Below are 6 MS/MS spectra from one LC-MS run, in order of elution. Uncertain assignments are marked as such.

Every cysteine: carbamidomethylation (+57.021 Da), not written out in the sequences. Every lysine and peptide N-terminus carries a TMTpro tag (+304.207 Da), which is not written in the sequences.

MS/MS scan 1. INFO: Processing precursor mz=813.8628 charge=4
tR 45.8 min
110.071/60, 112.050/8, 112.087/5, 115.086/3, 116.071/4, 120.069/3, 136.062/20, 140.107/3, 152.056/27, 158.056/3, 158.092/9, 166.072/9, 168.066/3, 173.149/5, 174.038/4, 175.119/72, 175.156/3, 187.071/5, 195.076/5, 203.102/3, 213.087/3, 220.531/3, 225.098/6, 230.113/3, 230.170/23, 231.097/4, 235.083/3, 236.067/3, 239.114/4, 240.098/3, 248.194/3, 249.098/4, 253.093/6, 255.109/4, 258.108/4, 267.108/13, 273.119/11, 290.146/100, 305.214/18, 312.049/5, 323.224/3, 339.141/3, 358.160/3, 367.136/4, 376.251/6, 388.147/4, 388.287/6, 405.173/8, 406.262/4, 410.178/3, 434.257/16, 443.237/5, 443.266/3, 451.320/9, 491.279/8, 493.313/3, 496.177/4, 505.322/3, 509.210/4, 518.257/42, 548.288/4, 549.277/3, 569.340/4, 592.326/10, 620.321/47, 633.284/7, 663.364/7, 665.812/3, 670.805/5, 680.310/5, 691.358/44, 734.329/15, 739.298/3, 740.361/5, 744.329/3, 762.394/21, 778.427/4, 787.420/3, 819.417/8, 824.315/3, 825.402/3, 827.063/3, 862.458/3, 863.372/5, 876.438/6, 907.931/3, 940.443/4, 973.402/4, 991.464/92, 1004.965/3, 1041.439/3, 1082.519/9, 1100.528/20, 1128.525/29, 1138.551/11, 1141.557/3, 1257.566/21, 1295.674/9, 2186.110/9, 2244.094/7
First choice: EGEAAGGDHETESTS[+79.9663]DKETDIDDR (prob. 50%) / EGEAAGGDHET[+79.9663]ESTSDKETDIDDR (prob. 40%) / EGEAAGGDHETES[+79.9663]TSDKETDIDDR (prob. 5%)
Positional isomers that this scan does not fully resolve.
From protein: Phosphatidate cytidylyltransferase 1 (Cds1, P98191)
Ions assigned (first sequence):
* 110.071 = Imm-H
* 112.087 = Imm-R-NH3
* 158.092 = y_1-NH3
* 175.119 = y_1
* 187.071 = int(GE)
* 203.102 = int(ET-CO)
* 213.087 = int(ET-H2O)
* 225.098 = int(DH-CO)
* 231.097 = int(ET)
* 239.114 = int(HE-CO)
* 240.098 = int(GEA-H2O)
* 249.098 = int(HE-H2O)
* 253.093 = int(DH)
* 258.108 = int(GEA)
* 267.108 = int(HE)
* 273.119 = y_2-NH3
* 290.146 = y_2
* 305.214 = whole tag
* 367.136 = int(GGDH)
* 388.147 = y_3-NH3
* 405.173 = y_3
* 406.262 = a_1
* 434.257 = b_1
* 491.279 = b_2
* 518.257 = y_4
* 592.326 = a_3
* 620.321 = b_3
* 633.284 = y_5
* 663.364 = a_4
* 670.805 = b_11-H2O²⁺
* 691.358 = b_4
* 734.329 = y_6
* 740.361 = y_10-H3PO4²⁺
* 744.329 = b_12²⁺
* 762.394 = b_5
* 778.427 = int(DKET)
* 819.417 = b_6
* 863.372 = y_7
* 876.438 = b_7
* 991.464 = b_8
* 1100.528 = a_9
* 1128.525 = b_9
* 1257.566 = b_10
* 1295.674 = y_8

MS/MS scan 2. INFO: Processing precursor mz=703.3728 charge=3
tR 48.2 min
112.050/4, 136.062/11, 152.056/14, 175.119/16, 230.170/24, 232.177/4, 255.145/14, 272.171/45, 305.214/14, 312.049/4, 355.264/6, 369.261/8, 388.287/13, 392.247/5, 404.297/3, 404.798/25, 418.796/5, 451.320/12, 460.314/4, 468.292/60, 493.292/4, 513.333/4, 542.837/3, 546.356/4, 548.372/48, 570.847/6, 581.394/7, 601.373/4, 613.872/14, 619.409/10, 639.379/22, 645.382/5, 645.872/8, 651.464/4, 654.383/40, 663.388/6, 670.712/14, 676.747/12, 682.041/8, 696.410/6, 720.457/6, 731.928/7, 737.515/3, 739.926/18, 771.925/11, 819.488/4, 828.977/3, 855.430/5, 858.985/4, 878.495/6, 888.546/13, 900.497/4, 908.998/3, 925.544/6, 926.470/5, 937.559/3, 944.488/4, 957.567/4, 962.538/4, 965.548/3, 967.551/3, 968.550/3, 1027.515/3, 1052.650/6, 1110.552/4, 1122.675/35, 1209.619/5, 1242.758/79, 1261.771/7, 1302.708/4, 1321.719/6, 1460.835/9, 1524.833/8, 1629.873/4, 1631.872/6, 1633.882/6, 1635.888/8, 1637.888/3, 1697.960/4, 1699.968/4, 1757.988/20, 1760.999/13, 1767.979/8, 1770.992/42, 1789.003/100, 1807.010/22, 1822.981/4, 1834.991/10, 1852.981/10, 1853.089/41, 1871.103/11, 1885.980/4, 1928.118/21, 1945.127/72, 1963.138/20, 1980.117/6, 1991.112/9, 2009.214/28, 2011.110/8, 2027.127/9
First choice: KVM[+15.9949]TASGSSS[+79.9663]PVPR (prob. 50%) / KVM[+15.9949]TAS[+79.9663]GSSSPVPR (prob. 20%) / KVM[+15.9949]TASGS[+79.9663]SSPVPR (prob. 15%) / KVM[+15.9949]TASGSS[+79.9663]SPVPR (prob. 10%)
Positional isomers that this scan does not fully resolve.
From protein: Synaptopodin (Synpo, Q8CC35)
Ions assigned (first sequence):
* 175.119 = y_1
* 255.145 = y_2-NH3
* 272.171 = y_2
* 305.214 = whole tag
* 369.261 = b_1²⁺
* 418.796 = b_2²⁺
* 468.292 = y_4
* 542.837 = b_4²⁺
* 670.712 = prec-H3PO4³⁺
* 682.041 = prec-CH4SO³⁺
* 737.515 = b_1
* 771.925 = b_10-H3PO4²⁺
* 855.430 = y_9-H3PO4
* 926.470 = y_10-H3PO4
* 1027.515 = y_11-H3PO4

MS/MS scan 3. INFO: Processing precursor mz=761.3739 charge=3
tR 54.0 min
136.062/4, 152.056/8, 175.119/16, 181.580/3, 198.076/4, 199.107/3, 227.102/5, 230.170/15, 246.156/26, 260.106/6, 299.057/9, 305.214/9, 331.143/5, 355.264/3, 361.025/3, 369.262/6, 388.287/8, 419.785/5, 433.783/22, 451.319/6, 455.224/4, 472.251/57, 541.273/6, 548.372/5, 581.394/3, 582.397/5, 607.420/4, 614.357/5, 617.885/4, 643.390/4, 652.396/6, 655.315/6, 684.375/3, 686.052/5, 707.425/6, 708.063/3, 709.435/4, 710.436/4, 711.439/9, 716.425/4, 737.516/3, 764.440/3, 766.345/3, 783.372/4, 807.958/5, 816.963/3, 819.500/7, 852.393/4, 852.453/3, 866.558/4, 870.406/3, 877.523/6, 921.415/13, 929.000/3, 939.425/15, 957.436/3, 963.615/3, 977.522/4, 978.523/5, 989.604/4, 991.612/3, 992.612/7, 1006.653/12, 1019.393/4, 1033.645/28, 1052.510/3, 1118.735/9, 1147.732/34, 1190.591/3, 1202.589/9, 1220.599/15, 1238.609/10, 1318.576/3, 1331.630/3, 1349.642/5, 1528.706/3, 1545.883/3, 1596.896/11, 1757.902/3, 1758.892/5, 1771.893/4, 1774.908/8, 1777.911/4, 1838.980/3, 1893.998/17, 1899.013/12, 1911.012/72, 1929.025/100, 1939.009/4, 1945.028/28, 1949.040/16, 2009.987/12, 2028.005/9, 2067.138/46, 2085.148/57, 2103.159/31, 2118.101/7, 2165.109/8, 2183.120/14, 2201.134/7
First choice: KEPAIS[+79.9663]SQNS[+79.9663]PEAR (prob. 60%) / KEPAISS[+79.9663]QNS[+79.9663]PEAR (prob. 35%)
Positional isomers that this scan does not fully resolve.
From protein: Transcription elongation factor A protein 1 (Tcea1, P10711)
Ions assigned (first sequence):
* 175.119 = y_1
* 246.156 = y_2
* 305.214 = whole tag
* 369.262 = b_1²⁺
* 433.783 = b_2²⁺
* 455.224 = y_4-NH3
* 472.251 = y_4
* 541.273 = y_5-H3PO4
* 652.396 = b_7-H3PO4²⁺
* 655.315 = y_6-H3PO4
* 716.425 = b_8-H3PO4²⁺
* 737.516 = b_1
* 783.372 = y_7-H3PO4
* 866.558 = b_2
* 870.406 = y_8-H3PO4
* 963.615 = b_3
* 1147.732 = b_5
* 1318.576 = y_12-H3PO4
* 1545.883 = b_9-H3PO4

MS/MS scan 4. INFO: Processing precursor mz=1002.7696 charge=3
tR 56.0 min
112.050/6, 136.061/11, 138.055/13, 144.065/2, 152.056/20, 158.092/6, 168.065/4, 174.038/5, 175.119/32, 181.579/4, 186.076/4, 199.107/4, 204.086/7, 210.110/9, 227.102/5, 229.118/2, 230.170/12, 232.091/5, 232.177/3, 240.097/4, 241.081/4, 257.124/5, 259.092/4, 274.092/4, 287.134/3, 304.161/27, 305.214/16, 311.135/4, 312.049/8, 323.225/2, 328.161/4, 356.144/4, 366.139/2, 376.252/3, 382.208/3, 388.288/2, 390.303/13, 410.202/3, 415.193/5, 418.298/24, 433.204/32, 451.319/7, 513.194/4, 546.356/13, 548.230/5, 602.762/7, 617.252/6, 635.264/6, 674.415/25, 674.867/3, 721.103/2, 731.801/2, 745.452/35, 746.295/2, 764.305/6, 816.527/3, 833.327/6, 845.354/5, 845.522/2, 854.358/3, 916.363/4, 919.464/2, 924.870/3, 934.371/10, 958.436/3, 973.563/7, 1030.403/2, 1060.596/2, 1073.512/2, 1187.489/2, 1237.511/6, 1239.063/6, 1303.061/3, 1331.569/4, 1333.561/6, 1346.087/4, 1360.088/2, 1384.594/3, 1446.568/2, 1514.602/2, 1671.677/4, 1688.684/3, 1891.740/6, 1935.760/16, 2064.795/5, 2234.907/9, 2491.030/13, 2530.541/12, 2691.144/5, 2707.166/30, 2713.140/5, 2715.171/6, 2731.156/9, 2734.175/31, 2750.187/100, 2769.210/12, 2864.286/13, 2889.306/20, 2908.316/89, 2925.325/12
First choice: IQQAVESCPEEEGGRTS[+79.9663]ESDEER (prob. 90%) / IQQAVESCPEEEGGRT[+79.9663]SESDEER (prob. 5%)
Positional isomers that this scan does not fully resolve.
Precursor mass error: -0.4 ppm; From protein: Rho guanine nucleotide exchange factor 28 (Arhgef28, P97433); Order not fixed by the main ion series: V5-E6, C8-S17
Ions assigned (first sequence):
* 158.092 = y_1-NH3
* 175.119 = y_1
* 287.134 = y_2-NH3
* 304.161 = y_2
* 305.214 = whole tag
* 328.161 = int(QQA)
* 356.144 = int(PEE)
* 390.303 = a_1
* 415.193 = y_3-H2O
* 418.298 = b_1
* 433.204 = y_3
* 546.356 = b_2
* 548.230 = y_4
* 602.762 = y_11-H3PO4²⁺
* 617.252 = y_5-H2O
* 635.264 = y_5
* 674.415 = b_3
* 731.801 = y_13-H3PO4²⁺
* 745.452 = b_4
* 746.295 = y_6-H2O
* 764.305 = y_6
* 833.327 = y_7-H3PO4
* 924.870 = y_16-H3PO4²⁺
* 934.371 = y_8-H3PO4
* 973.563 = b_6
* 1060.596 = b_7
* 1333.561 = y_12-H3PO4
* 1688.684 = y_15-H3PO4
* 1935.760 = y_17-H3PO4
* 2064.795 = y_18-H3PO4
* 2234.907 = y_20-H3PO4
* 2491.030 = y_22-H3PO4

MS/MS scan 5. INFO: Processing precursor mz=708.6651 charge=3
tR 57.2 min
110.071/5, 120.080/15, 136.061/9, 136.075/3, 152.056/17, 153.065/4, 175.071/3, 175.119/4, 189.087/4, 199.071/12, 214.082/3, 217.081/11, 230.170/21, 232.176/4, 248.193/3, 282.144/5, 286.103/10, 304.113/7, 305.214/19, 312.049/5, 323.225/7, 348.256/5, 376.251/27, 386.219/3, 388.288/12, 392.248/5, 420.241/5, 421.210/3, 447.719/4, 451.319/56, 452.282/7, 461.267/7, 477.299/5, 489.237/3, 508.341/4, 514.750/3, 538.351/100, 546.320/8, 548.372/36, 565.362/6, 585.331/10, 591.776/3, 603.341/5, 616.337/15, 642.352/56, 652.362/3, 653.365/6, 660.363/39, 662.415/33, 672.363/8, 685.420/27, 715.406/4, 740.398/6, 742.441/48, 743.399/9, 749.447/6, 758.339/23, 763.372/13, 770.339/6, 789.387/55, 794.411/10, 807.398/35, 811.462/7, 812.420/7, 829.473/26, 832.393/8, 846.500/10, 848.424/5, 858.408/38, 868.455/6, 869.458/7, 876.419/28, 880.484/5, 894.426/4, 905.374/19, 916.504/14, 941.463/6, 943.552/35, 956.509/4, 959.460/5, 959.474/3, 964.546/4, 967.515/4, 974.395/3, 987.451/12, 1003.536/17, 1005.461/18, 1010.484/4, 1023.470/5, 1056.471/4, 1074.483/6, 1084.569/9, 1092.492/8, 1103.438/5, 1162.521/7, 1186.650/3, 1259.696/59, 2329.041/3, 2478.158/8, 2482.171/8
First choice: ATS[+79.9663]GGM[+15.9949]SESSSGFSK (prob. 98%)
Precursor mass error: -0.2 ppm; From protein: Serine/threonine-protein kinase Chk1 (Chek1, O35280); Order not fixed by the main ion series: S3-G5, S7-E8
Ions assigned:
* 120.080 = Imm-F
* 286.103 = int(SES-H2O)
* 304.113 = int(SES)
* 305.214 = whole tag
* 348.256 = a_1
* 376.251 = b_1
* 451.319 = y_1
* 477.299 = b_2
* 538.351 = y_2
* 546.320 = b_3-H3PO4
* 603.341 = b_4-H3PO4
* 660.363 = b_5-H3PO4
* 685.420 = y_3
* 742.441 = y_4
* 758.339 = b_5
* 807.398 = b_6-H3PO4
* 811.462 = y_5-H2O
* 829.473 = y_5
* 894.426 = b_7-H3PO4
* 905.374 = b_6
* 916.504 = y_6
* 974.395 = b_7-H2O
* 1003.536 = y_7
* 1023.470 = b_8-H3PO4
* 1103.438 = b_8-H2O

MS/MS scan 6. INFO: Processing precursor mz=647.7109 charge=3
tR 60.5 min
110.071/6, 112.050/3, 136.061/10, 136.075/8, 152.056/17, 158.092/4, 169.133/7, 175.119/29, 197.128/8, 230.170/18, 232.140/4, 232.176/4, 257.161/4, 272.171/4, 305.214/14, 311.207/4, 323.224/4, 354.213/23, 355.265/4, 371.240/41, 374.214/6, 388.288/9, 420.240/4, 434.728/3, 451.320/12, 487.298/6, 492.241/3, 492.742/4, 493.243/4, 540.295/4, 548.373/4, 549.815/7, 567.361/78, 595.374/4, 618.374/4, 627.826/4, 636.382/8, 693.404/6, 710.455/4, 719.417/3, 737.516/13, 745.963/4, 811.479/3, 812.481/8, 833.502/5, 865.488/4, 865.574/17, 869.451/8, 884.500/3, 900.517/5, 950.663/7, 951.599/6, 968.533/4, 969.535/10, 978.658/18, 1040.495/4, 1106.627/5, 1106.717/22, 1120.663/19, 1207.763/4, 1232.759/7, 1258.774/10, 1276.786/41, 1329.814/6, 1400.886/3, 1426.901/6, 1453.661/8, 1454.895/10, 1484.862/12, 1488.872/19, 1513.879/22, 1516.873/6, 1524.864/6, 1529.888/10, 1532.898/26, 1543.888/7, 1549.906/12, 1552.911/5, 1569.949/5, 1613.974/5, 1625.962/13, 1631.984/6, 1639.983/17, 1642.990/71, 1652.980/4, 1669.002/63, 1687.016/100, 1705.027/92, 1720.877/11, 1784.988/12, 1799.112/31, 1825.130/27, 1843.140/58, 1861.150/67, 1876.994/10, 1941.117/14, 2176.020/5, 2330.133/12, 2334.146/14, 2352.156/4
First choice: KQIQTS[+79.9663]PVPVR (prob. 98%)
Precursor mass error: +0.2 ppm; Order not fixed by the main ion series: P7-V8, P9-V10
Ions assigned:
* 158.092 = y_1-NH3
* 175.119 = y_1
* 257.161 = y_2-NH3
* 305.214 = whole tag
* 354.213 = y_3-NH3
* 371.240 = y_3
* 567.361 = y_5
* 595.374 = b_5-H2O²⁺
* 636.382 = y_6-H3PO4
* 737.516 = b_1
* 865.488 = y_8-H3PO4
* 865.574 = b_2
* 950.663 = a_3
* 978.658 = b_3
* 1106.627 = y_10-H3PO4
* 1106.717 = b_4
* 1207.763 = b_5
* 1276.786 = b_6-H3PO4
* 1569.949 = b_9-H3PO4
* 1941.117 = prec

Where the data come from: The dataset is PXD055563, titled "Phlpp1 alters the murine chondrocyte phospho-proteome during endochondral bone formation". Species sampled: Mus musculus. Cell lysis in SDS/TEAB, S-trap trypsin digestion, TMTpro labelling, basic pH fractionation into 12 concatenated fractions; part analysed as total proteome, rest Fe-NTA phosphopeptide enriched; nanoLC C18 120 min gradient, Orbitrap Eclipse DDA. Sample conditions: material: chondrocytes; extract: phosphopeptide enriched (Fe-NTA); fraction: 07. Cleaved with trypsin.